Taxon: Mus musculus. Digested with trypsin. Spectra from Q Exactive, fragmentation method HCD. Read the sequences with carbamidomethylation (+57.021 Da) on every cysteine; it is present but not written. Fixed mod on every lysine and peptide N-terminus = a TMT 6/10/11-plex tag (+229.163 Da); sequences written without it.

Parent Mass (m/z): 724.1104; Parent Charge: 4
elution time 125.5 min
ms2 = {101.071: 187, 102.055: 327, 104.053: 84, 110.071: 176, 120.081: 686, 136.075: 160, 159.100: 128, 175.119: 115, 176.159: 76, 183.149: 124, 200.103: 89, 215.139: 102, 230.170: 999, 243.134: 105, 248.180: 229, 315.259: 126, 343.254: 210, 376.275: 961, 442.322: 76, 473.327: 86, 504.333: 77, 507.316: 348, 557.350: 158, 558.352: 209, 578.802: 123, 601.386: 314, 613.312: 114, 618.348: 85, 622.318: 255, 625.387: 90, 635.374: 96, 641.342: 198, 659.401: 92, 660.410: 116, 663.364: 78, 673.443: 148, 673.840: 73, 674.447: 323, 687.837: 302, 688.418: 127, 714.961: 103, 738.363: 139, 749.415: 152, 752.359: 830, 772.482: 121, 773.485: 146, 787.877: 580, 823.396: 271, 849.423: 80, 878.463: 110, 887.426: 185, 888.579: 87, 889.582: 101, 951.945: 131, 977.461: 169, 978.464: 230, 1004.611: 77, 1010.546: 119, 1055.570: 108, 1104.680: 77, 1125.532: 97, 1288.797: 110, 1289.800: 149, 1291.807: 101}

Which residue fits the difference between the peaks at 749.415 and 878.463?
The difference is 129.048, which corresponds to glutamate (E), residue mass 129.043.

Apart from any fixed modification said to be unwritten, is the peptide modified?
No modifications to list.

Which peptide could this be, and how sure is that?
  CRPSLPSESMEAAQELENQMK: confident, 99%

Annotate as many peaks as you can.
376.28 → y1
507.32 → y2
635.37 → y3
749.42 → y4
878.46 → y5
977.46 → y15^2
578.80 → b8^2
622.32 → b9^2
687.84 → b10^2
752.36 → b11^2
787.88 → b12^2
823.40 → b13^2
887.43 → b14^2
951.95 → b15^2
618.35 → y3-17
613.31 → b9-18^2
101.07 → Q immonium
102.06 → E immonium
104.05 → M immonium
230.17 → tag ion

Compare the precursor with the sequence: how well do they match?
theoretical_mz=724.1119; error=-2.1 ppm.